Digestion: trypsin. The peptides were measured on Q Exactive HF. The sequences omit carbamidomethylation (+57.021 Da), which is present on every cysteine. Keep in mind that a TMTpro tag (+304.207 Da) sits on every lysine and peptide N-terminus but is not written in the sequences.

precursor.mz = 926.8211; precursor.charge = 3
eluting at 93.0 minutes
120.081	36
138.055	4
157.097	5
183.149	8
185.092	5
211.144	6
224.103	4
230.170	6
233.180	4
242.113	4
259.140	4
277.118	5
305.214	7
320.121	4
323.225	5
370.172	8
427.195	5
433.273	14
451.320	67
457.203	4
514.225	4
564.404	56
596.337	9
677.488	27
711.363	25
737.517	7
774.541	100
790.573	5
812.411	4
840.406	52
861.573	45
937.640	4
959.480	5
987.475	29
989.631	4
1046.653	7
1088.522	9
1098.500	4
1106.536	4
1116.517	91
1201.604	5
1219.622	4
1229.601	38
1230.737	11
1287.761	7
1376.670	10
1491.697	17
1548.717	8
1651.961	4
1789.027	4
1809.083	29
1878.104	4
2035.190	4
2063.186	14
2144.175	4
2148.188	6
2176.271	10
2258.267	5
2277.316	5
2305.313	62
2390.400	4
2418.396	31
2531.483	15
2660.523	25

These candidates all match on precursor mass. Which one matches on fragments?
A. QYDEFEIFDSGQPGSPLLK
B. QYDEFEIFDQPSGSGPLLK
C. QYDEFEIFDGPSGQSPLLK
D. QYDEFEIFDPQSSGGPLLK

Pick C, QYDEFEIFDGPSGQSPLLK.

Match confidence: very strong, 99%
Peak identities:
  451.320 y1 +K
  564.404 y2 +L
  677.488 y3 +L
  774.541 y4 +P
  861.573 y5 +S
  989.631 y6 +Q
  1046.653 y7 +G
  1230.737 y9 +PS
  1287.761 y10 +G
  433.273 b1 +Q
  596.337 b2 +Y
  711.363 b3 +D
  840.406 b4 +E
  987.475 b5 +F
  1116.517 b6 +E
  1229.601 b7 +I
  1376.670 b8 +F
  1491.697 b9 +D
  1548.717 b10 +G
  1098.500 b6-H2O
  812.411 a4
  959.480 a5
  1088.522 a6
  1201.604 a7
  157.097 internal-PS-CO
  183.149 internal-PL-CO
  185.092 internal-PS
  211.144 internal-PL
  224.103 internal-GPS-H2O
  242.113 internal-GPS
  277.118 internal-EF
  370.172 internal-PSGQ
  457.203 internal-PSGQS
  120.081 F immonium
  305.214 intact tag